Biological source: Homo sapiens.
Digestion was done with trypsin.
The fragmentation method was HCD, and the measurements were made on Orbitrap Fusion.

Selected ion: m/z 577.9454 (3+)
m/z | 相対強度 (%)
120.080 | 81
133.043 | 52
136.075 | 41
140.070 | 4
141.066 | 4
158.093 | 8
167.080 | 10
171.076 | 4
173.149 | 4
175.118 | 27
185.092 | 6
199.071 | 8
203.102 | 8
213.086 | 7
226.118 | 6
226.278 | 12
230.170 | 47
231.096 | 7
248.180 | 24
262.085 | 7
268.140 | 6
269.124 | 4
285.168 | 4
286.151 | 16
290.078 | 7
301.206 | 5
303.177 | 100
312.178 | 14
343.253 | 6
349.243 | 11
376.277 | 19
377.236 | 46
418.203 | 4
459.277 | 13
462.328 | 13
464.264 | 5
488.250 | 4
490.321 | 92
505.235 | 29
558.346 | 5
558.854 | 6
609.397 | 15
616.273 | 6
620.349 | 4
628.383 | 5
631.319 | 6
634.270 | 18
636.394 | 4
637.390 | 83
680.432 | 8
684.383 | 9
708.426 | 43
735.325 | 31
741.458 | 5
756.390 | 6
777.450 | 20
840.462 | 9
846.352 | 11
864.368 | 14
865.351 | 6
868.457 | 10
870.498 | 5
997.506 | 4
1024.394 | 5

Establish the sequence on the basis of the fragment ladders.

A precursor at m/z 577.9454 with charge 3+ means a neutral mass of 1730.814 Da.

y ladder from the C-terminus, baseline water + proton = 19.018:
y1 175.118: +156.100 = R
y2 303.177: +128.059 = Q
y3 418.203: +115.026 = D
y4 505.235: +87.032 = S
y6 735.325: +230.090 = a gap (could be E + T, or M + V, in either order)
y7 864.368: +129.043 = E
y8 1024.394: +160.026 = C(+57.02)
What is left from the last y ion to MH+: 707.43 = a gap, left open

b series read N-terminus first; origin at a proton (1.007):
b1 377.236: +376.229 = F with the terminal +229.16
b2 490.321: +113.085 = L/I
b3 637.390: +147.069 = F
b4 708.426: +71.036 = A
b5 868.457: +160.031 = C(+57.02)
b6 997.506: +129.049 = E

Partial sequence: (+229.16)-FLFAC(+57.02)E<gap 230.090>SDQR. I and L are not distinguished.

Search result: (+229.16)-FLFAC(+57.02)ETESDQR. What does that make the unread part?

TE accounts for the 230.090 gap (calc. 230.090).
Calculated mass 1730.814 Da; observed 1730.814 Da.

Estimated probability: 0.99
What each peak is: y1 = 175.118; y2 = 303.177; y3 = 418.203; y4 = 505.235; y6 = 735.325; y7 = 864.368; y8 = 1024.394; b1 = 377.236; b2 = 490.321; b3 = 637.390; b4 = 708.426; b5 = 868.457; b6 = 997.506; y1-NH3 = 158.093; y2-H2O = 285.168; y2-NH3 = 286.151; y5-H2O = 616.273; y7-H2O = 846.352; a1 = 349.243; a2 = 462.328; a3 = 609.397; a4 = 680.432; a5 = 840.462; internal-ET-CO = 203.102; internal-ET-H2O = 213.086; internal-ET = 231.096; internal-C(+57.02)E-CO = 262.085; internal-C(+57.02)E = 290.078; imm F = 120.080; imm C(cam) = 133.043; cleaved tag = 230.170